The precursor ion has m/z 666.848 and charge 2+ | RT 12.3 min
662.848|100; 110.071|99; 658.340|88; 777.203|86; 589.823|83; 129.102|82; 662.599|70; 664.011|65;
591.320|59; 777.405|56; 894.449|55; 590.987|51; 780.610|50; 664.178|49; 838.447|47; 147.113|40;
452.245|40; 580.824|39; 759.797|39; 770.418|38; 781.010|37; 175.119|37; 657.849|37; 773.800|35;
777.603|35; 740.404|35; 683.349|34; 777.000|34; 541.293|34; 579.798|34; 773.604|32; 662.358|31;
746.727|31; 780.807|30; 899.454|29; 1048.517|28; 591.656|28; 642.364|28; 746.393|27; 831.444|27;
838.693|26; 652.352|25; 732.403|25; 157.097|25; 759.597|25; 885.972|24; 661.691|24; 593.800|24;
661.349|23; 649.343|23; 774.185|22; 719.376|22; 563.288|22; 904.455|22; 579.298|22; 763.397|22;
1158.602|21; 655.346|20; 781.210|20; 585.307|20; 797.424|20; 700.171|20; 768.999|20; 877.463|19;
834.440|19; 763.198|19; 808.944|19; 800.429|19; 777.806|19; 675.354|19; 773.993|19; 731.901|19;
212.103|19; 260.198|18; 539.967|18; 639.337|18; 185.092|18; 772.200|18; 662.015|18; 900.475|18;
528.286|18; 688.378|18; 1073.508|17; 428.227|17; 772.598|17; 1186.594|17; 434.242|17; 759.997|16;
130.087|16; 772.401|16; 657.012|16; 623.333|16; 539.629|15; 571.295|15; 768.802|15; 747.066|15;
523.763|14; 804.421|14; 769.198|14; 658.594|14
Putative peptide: GDRAKLEEC(+71.04)LK 40%; else anything else 60%
Fragment annotation:
129.102: y1-H2O
130.087: y1-NH3
147.113: y1
260.198: y2
434.242: y3
528.286: b5
563.288: y4
580.824: y9^2+
593.800: b10^2+
657.849: parent-H2O^2+
658.340: parent-NH3^2+
770.418: b7
899.454: b8
1073.508: b9
1158.602: a10
1186.594: b10

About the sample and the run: Sample origin: Akkermansia muciniphila ATCC BAA-835. The sample: strain: MucT (ATCC BAA-835); material: cells; medium: basal medium; treatment: vehicle control; time: 21 h. Cleaved with trypsin. Instrument: Orbitrap Exploris 480, HCD.